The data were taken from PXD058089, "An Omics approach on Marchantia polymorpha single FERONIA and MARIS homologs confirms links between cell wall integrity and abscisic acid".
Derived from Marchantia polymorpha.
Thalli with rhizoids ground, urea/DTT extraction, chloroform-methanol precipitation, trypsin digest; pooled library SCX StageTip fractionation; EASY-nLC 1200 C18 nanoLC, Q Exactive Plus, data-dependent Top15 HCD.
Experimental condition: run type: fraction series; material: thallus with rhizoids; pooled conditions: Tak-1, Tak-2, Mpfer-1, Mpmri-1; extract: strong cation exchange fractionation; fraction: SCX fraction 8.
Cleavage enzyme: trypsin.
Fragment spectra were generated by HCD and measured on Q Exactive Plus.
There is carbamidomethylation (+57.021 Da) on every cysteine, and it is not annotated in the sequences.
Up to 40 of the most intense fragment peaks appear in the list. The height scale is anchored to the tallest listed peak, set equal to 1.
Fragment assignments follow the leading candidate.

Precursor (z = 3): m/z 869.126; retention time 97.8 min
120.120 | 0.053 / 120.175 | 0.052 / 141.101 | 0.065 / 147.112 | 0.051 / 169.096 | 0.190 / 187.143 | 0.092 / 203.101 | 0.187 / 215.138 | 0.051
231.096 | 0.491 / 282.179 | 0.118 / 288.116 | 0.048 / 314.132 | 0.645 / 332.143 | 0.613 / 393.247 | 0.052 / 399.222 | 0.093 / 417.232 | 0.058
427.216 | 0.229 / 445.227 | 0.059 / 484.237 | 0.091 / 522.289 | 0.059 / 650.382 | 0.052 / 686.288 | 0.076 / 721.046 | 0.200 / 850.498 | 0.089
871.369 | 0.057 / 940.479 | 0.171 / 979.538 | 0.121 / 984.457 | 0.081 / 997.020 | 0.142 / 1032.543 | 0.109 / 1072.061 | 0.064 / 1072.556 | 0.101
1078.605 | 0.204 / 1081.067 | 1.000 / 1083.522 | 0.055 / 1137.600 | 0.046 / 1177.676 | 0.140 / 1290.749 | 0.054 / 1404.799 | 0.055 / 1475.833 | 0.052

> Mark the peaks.
147.112: y1, 393.247: y3, 522.289: y4, 650.382: y5, 850.498: y7, 979.538: y8, 1078.605: y9, 1177.676: y10, 1290.749: y11, 1404.799: y12, 1475.833: y13, 940.479: y17 2+, 997.020: y18 2+, 1032.543: y19 2+, 1081.067: y20 2+, 1137.600: y21 2+, 231.096: b2, 332.143: b3, 445.227: b4, 1072.061: y20-H2O 2+, 1072.556: y20-NH3 2+, 314.132: b3-H2O, 427.216: b4-H2O, 203.101: a2, 417.232: a4, 141.101: int. PA-CO, 169.096: int. PA, 187.143: int. TL-CO, 215.138: int. TL, 282.179: int. LPA, 484.237: int. PALSD

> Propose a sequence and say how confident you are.
1. TETLPALSDSDANLVVESLKEFVK (secure, 99%)

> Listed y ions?
y1, y3, y4, y5, y7, y8, y9, y10, y11, y12, y13, y17, y18, y19, y20 and y21.

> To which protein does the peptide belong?
Uncharacterized protein (MARPO_0112s0050, A0A2R6WC40), residues 99 to 122.

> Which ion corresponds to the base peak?
m/z: 1081.067 | Ion: y20 2+ | Description: the last 20 residues (PALSDSDANLVVESLKEFVK), charge 2+